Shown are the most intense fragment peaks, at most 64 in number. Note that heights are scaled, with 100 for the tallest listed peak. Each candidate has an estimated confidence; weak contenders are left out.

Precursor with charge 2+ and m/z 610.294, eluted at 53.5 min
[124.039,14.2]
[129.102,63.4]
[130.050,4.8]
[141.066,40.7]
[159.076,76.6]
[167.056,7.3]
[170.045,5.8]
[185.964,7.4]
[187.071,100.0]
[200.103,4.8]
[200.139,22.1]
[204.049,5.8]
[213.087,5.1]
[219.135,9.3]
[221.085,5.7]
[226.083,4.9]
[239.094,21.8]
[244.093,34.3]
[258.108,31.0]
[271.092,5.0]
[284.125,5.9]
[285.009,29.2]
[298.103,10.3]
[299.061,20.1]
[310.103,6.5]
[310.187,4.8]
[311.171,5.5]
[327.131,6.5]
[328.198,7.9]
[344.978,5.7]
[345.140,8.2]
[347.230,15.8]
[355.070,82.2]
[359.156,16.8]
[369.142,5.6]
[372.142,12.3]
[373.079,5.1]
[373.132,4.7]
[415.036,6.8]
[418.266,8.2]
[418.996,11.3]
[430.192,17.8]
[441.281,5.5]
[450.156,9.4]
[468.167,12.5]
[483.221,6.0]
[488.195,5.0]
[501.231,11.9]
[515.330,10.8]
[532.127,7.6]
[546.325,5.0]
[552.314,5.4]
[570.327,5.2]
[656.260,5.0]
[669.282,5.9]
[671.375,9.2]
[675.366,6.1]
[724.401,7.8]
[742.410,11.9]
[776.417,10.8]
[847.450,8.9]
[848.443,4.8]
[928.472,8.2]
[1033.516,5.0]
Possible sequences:
  GEGEATEQAKLS, 99%
PTMs: none | Chemical formula: C49H82N14O22 | Monoisotopic mass: 1218.5728 Da | Explained intensity: 42% | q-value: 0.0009 | From protein: Glutathione peroxidase (AFUB_036900, B0XWZ0) | Measured neutral mass: 1218.573 Da
Fragment ions:
219.135,y2
347.230,y3
418.266,y4
546.325,y5
675.366,y6
776.417,y7
847.450,y8
1033.516,y10
187.071,b2
244.093,b3
373.132,b4
501.231,b10^2
226.083,b3-H2O
656.260,b7-H2O
159.076,a2
345.140,a4
258.108,internal-GEA
328.198,internal-QAK
359.156,internal-TEQ
430.192,internal-ATEQ
441.281,internal-QAKL

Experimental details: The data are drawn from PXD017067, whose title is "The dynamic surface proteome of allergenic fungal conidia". Sample details: strain: CEA10; material: resting conidia. Peptides were produced with trypsin as the protease. Acquisition instrument: Q Exactive.